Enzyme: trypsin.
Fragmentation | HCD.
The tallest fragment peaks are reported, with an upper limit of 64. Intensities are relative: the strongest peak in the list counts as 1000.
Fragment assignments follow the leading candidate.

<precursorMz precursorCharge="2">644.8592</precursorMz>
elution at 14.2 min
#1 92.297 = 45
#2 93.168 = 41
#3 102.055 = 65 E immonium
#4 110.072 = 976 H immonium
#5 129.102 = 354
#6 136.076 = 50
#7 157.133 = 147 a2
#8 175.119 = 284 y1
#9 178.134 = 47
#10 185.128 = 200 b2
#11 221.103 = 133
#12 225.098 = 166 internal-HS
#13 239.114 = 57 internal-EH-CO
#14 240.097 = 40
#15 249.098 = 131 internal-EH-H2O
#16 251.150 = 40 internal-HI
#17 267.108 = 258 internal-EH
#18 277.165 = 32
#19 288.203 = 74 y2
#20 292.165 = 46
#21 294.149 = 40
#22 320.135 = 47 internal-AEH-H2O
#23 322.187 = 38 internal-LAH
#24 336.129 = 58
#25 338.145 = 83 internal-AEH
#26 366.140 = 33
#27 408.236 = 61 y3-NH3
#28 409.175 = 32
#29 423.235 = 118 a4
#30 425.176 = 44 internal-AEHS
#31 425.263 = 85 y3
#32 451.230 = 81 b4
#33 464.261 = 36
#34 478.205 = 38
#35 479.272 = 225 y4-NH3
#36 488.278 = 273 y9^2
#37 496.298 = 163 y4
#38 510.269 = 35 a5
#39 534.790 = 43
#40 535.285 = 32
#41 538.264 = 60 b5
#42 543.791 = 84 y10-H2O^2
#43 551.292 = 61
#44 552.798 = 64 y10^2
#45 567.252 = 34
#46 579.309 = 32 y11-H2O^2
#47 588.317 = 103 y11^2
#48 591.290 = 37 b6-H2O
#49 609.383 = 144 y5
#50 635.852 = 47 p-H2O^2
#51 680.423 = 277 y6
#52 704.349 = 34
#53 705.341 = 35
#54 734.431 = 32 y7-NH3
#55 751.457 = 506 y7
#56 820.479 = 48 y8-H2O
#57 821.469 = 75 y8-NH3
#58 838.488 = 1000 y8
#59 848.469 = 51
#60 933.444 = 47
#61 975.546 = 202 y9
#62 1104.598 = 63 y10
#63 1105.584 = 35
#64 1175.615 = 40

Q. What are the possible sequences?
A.
  IAEHSAALAHIR 99%